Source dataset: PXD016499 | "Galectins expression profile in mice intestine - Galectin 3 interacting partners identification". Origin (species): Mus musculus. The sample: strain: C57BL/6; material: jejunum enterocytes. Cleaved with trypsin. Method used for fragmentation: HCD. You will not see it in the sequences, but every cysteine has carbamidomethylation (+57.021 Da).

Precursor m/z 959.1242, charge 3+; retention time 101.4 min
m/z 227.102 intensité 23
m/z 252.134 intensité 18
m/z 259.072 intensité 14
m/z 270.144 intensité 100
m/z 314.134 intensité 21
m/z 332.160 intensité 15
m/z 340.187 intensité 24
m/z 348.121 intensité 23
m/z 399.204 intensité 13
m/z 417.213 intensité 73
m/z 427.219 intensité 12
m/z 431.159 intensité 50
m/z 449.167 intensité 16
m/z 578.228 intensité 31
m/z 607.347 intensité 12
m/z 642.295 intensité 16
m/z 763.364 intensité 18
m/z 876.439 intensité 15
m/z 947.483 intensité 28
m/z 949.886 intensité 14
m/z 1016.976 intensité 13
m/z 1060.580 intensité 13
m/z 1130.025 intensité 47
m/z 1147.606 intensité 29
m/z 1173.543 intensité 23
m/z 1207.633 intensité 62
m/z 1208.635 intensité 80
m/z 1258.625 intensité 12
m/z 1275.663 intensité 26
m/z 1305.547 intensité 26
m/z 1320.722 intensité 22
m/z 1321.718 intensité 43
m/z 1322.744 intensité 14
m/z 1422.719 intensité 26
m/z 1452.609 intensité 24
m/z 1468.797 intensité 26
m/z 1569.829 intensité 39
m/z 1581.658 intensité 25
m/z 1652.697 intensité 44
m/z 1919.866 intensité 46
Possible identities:
  (+42.01)-LNFLSPELPAVAEFSTNETMGHSADR (confidence 0.30)
Peak labels: 642.295 -> y6; 1305.547 -> y12; 1452.609 -> y13; 1581.658 -> y14; 1652.697 -> y15; 1919.866 -> y18; 1016.976 -> y19^2+; 1130.025 -> y21^2+; 1173.543 -> y22^2+; 270.144 -> b2; 417.213 -> b3; 252.134 -> b2-H2O; 399.204 -> b3-H2O; 314.134 -> internal-SPE; 340.187 -> internal-PEL; 427.219 -> internal-LSPE; 607.347 -> internal-PELPAV